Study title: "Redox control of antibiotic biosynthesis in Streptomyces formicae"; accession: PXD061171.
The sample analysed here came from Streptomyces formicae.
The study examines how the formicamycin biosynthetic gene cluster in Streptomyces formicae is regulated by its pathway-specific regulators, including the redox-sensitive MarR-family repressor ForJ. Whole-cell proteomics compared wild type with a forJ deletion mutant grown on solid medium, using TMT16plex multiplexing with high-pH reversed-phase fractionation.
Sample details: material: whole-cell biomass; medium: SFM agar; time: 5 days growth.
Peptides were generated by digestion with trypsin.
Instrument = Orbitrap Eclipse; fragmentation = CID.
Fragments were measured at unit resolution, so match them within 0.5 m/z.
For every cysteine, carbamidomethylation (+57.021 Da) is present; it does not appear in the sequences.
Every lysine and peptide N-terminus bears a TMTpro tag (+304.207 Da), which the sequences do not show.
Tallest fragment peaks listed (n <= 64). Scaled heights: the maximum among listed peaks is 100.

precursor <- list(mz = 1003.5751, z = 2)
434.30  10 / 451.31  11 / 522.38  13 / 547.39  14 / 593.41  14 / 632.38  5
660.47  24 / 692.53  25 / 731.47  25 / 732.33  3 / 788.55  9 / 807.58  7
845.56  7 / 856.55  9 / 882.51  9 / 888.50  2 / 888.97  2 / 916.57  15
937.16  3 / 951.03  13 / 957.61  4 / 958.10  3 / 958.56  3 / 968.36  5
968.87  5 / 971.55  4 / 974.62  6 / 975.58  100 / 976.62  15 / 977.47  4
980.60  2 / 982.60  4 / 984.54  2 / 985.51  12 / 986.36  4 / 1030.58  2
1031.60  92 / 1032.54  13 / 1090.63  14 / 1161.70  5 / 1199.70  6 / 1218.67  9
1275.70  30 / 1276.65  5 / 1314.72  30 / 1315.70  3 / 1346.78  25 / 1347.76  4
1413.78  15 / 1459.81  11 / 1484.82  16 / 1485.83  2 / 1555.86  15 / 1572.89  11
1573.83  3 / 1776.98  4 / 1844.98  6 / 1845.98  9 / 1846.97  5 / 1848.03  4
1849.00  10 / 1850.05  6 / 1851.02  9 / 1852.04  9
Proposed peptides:
- ELLAGGADPADVAAK [99%]
PTMs: only the fixed ones; Calculated monoisotopic mass: 2005.1341 Da; Precursor mass error: +0.8 ppm; Intensity explained: 80%; Cleavages seen: 13 of 14; Order not shown by the fragments: P9-A10
Fragment ions: 451.31 y1 | 522.38 y2 | 593.41 y3 | 692.53 y4 | 807.58 y5 | 975.58 y7 | 1090.63 y8 | 1161.70 y9 | 1218.67 y10 | 1275.70 y11 | 1346.78 y12 | 1459.81 y13 | 1572.89 y14 | 434.30 b1 | 547.39 b2 | 660.47 b3 | 731.47 b4 | 788.55 b5 | 845.56 b6 | 916.57 b7 | 1031.60 b8 | 1199.70 b10 | 1314.72 b11 | 1413.78 b12 | 1484.82 b13 | 1555.86 b14 | 957.61 y7-H2O | 632.38 a3 | 888.50 a7 | 732.33 b4 M+1 | 976.62 y7 M+1 | 1032.54 b8 M+1 | 1276.65 y11 M+1 | 1315.70 b11 M+1 | 1347.76 y12 M+1 | 1485.83 b13 M+1 | 1573.83 y14 M+1